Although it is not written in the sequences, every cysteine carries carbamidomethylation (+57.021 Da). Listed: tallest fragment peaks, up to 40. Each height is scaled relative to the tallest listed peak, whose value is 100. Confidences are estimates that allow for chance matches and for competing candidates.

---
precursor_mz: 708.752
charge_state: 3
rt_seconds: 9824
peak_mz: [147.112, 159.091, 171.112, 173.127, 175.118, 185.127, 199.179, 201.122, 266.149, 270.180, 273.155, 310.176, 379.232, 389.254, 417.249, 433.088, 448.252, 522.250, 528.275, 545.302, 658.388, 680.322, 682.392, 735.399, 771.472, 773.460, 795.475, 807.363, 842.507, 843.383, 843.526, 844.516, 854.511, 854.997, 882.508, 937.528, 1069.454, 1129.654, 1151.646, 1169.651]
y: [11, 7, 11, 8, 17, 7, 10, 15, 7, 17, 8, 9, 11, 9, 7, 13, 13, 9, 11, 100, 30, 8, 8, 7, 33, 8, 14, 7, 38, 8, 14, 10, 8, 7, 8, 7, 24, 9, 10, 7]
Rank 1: IGVFPPAISISSIALLPSSVR
Posterior probability: 99%
Close rivals: n/a
Modifications: none; Elemental formula: C99H166N24O27; Calculated mass: 2123.2354 Da; Explained intensity: 72%; Backbone bonds with an ion: 14 of 20; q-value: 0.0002; From protein: Cytoplasmic phosphatidylinositol transfer protein 1 (Pitpnc1, Q8K4R4); Location: 249-269
Assigned peaks: 171.112 b2 | 173.127 int IS-CO | 175.118 y1 | 185.127 int AI | 201.122 int IS | 266.149 int PPA | 270.180 b3 | 273.155 y5^2+ | 379.232 int PPAI | 389.254 a4 | 417.249 b4 | 448.252 y4 | 528.275 y5-NH3 | 545.302 y5 | 658.388 y6 | 682.392 b7 | 771.472 y7 | 795.475 b8 | 842.507 y8 | 854.511 y17^2+ | 882.508 b9 | 1129.654 y11 | 1151.646 b12-H2O | 1169.651 b12

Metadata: Sample from Mus musculus. Digestion enzyme: trypsin. MS2 spectra: HCD, acquired on Q Exactive Plus.